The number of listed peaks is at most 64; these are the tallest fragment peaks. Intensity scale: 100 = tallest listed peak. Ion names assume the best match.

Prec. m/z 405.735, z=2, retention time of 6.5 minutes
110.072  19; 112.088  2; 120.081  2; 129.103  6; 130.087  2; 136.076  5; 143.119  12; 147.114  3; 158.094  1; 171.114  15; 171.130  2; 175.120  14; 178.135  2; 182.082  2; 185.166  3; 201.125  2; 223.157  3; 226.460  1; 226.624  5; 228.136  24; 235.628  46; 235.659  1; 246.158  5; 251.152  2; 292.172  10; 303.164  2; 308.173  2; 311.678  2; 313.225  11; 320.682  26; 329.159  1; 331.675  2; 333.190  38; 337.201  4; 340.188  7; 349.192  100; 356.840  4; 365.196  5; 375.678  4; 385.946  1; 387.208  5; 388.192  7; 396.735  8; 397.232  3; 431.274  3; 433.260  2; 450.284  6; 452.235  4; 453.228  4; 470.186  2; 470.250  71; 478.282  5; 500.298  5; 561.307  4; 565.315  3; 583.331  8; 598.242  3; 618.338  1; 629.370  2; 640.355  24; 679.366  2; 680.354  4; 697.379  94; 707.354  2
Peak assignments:
H immonium: 110.07
R-NH3 immonium: 112.09
a2: 143.12
y1-NH3: 158.09
b2: 171.11
y1: 175.12
internal LH-CO: 223.16
y4-H2O++: 226.62
b3: 228.14
y4++: 235.63
y2: 246.16
internal LH: 251.15
y5++: 292.17
internal GLH: 308.17
y6-H2O++: 311.68
y6++: 320.68
y3: 333.19
y7-H2O++: 340.19
y7++: 349.19
internal GGLH: 365.20
a5: 450.28
y4-H2O: 452.24
y4-NH3: 453.23
y4: 470.25
b5: 478.28
b6: 565.32
y5: 583.33
b7-H2O: 618.34
y6: 640.36
y7-H2O: 679.37
y7-NH3: 680.35
y7: 697.38
Rank 1: LGGLHSAR (0.99)
Formula: C34H59N13O10; Protein match: Aspartate/glutamate racemase (C3Y92_00705, A0A4P6HFW8); Precursor neutral mass: 809.455 Da; Residues whose order the peaks leave open: none

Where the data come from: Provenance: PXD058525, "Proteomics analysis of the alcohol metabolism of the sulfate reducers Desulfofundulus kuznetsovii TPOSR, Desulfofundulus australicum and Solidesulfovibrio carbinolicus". Recorded for this sample: material: cells; genotype: wild type; treatment: electron donor: ethanol; dose: 20 mM; medium: sulfate basal medium with cobalt and vitamin B12; time: mid-exponential phase. The proteins were cleaved with trypsin. Mass spectrometer Orbitrap Exploris 480, fragmentation HCD.